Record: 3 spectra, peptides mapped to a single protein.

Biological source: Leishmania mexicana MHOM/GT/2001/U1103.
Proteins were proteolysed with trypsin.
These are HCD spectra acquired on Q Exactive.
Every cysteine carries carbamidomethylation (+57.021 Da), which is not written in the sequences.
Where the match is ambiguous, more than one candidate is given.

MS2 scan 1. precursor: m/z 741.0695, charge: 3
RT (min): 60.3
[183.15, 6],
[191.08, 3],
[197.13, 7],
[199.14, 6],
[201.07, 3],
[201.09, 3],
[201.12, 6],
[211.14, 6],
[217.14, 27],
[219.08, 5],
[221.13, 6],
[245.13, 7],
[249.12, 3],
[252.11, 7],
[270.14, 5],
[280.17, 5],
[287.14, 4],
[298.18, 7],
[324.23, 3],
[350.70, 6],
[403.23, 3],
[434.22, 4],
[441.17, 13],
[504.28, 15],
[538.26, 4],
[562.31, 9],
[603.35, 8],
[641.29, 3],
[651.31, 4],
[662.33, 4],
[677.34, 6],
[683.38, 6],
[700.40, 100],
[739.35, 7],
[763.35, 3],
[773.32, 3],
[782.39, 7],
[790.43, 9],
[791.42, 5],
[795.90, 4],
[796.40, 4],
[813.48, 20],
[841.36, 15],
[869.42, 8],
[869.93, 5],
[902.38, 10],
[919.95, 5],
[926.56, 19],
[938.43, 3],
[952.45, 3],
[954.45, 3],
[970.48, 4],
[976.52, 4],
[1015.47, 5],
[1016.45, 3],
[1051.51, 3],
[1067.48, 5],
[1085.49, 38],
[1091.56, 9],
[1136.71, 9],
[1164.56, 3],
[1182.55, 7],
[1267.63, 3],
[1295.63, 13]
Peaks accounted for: 403.23 [y3+]; 504.28 [y4+]; 603.35 [y5+]; 700.40 [y6+]; 350.70 [y6++]; 813.48 [y7+]; 926.56 [y8+]; 1136.71 [y10+]; 245.13 [b2+]; 782.39 [b7+]; 869.42 [b8+]; 1085.49 [b10+]; 1182.55 [b11+]; 1295.63 [b12+]; 287.14 [y2-NH3+]; 683.38 [y6-NH3+]; 952.45 [b9-H2O+]; 1067.48 [b10-H2O+]; 217.14 [a2+]; 1267.63 [a12+]; 183.15 [int(PI-CO)]; 197.13 [int(PV)]; 201.09 [int(AE)]; 201.12 [int(SI)]; 211.14 [int(PI)]; 280.17 [int(PVT-H2O)]; 298.18 [int(PVT)]; 324.23 [int(PII)]; 441.17 [int(HSTD)]
Suggested sequence: MIAESIHSTDPIIIPVTVER [99%]

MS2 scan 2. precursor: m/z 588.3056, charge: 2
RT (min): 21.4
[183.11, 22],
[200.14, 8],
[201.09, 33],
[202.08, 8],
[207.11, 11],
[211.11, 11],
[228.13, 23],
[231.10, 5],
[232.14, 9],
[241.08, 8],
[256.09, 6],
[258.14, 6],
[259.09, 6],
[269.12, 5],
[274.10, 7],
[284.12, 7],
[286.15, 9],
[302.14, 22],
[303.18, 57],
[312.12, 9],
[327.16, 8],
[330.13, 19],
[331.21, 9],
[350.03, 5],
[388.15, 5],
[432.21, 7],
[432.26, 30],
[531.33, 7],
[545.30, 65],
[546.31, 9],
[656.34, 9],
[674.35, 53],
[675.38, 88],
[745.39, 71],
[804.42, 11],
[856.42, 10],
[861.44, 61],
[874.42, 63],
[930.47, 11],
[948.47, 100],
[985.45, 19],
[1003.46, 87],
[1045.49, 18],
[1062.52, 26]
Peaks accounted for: 232.14 [y2+]; 331.21 [y3+]; 432.26 [y4+]; 531.33 [y5+]; 675.38 [y7+]; 804.42 [y8+]; 861.44 [y9+]; 948.47 [y10+]; 1062.52 [y11+]; 228.13 [b2+]; 930.47 [y10-H2O+]; 1045.49 [y11-NH3+]; 211.11 [b2-NH3+]; 200.14 [a2+]; 256.09 [int(SGE-H2O)]; 258.14 [int(GVT)]; 274.10 [int(SGE)]; 388.15 [int(NSGE)]
Suggested sequence: INSGESGVTVGR [99%]

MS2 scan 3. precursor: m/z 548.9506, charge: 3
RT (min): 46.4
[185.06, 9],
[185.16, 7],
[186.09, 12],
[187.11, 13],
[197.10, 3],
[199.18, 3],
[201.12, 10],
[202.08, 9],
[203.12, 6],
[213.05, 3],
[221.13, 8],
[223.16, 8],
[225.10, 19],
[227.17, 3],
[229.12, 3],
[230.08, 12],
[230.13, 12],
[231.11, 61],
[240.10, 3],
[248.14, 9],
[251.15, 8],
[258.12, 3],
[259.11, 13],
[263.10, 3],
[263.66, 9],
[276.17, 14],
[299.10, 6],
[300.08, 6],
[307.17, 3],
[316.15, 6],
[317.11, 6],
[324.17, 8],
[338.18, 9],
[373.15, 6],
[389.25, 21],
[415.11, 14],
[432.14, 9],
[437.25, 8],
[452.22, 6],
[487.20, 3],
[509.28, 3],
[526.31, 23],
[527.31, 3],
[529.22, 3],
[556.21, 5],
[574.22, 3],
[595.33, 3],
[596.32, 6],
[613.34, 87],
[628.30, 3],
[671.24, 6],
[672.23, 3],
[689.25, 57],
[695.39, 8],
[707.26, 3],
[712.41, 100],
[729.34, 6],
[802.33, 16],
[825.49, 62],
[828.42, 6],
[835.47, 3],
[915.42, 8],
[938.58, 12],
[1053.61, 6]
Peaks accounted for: 276.17 [y2+]; 389.25 [y3+]; 526.31 [y4+]; 263.66 [y4++]; 613.34 [y5+]; 307.17 [y5++]; 712.41 [y6+]; 825.49 [y7+]; 938.58 [y8+]; 1053.61 [y9+]; 527.31 [y9++]; 707.26 [b6+]; 509.28 [y4-NH3+]; 595.33 [y5-H2O+]; 596.32 [y5-NH3+]; 695.39 [y6-NH3+]; 258.12 [b2-H2O+]; 259.11 [b2-NH3+]; 373.15 [b3-H2O+]; 487.20 [b4-H2O+]; 574.22 [b5-H2O+]; 689.25 [b6-H2O+]; 802.33 [b7-H2O+]; 915.42 [b8-H2O+]; 248.14 [a2+]; 187.11 [int(VS)]; 197.10 [int(SH-CO)]; 199.18 [int(II-CO)]; 201.12 [int(DI-CO)]; 202.08 [int(NS)]; 223.16 [int(HI-CO)]; 225.10 [int(SH)]; 227.17 [int(II)]; 229.12 [int(DI)]; 230.08 [int(DN)]; 251.15 [int(HI)]; 263.10 [int(FD)]; 299.10 [int(DNS-H2O)]; 316.15 [int(SDI)]; 317.11 [int(DNS)]; 324.17 [int(VSH)]; 338.18 [int(SHI)]; 432.14 [int(DNSD)]; 437.25 [int(IVSH)]
Suggested sequence: QFDNSDIIVSHITR [99%]

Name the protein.
Eukaryotic translation initiation factor 5B (LMXM_32_2740, E9B4B4).

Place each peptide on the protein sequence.
MIAESIHSTDPIIIPVTVER (693-712), INSGESGVTVGR (760-771), QFDNSDIIVSHITR (772-785).

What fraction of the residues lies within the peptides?
46 of 818 residues, which is 6%.